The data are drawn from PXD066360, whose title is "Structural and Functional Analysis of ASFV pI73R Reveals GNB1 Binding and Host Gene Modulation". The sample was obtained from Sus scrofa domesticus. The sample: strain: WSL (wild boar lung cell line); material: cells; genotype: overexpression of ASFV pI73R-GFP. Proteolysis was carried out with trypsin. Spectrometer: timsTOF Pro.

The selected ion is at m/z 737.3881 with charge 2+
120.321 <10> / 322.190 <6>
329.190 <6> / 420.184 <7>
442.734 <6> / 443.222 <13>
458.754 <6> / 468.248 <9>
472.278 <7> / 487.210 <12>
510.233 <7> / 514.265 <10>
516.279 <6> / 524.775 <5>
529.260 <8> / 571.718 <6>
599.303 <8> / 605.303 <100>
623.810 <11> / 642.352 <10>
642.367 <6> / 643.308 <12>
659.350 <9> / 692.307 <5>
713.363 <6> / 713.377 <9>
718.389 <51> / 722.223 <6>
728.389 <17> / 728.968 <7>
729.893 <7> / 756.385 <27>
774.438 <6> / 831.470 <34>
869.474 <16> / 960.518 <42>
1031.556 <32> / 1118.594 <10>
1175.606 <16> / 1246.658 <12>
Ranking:
* GVAAGSAEILPADFR, confident
Modifications: none; Molecular formula: C65H104N18O21; Theoretical neutral mass: 1472.7623 Da; Precursor error: -0.5 ppm; Intensity explained: 72%; Backbone bonds with an ion: 10 of 14; Precursor neutral mass: 1472.762 Da; Residues the ladder does not order: G1-V2, P11-D13, F14-R15
Peak annotations:
120.321 <10> = n/a / 322.190 <6> = y2
329.190 <6> = n/a / 420.184 <7> = y3-NH3
442.734 <6> = n/a / 443.222 <13> = b6
458.754 <6> = n/a / 468.248 <9> = n/a
472.278 <7> = n/a / 487.210 <12> = n/a
510.233 <7> = n/a / 514.265 <10> = b7
516.279 <6> = y9++ / 524.775 <5> = n/a
529.260 <8> = n/a / 571.718 <6> = n/a
599.303 <8> = n/a / 605.303 <100> = y5
623.810 <11> = n/a / 642.352 <10> = n/a
642.367 <6> = n/a / 643.308 <12> = b8
659.350 <9> = y13++ / 692.307 <5> = n/a
713.363 <6> = n/a / 713.377 <9> = n/a
718.389 <51> = y6 / 722.223 <6> = n/a
728.389 <17> = precursor-H2O++ / 728.968 <7> = n/a
729.893 <7> = n/a / 756.385 <27> = b9
774.438 <6> = n/a / 831.470 <34> = y7
869.474 <16> = b10 / 960.518 <42> = y8
1031.556 <32> = y9 / 1118.594 <10> = y10
1175.606 <16> = y11 / 1246.658 <12> = y12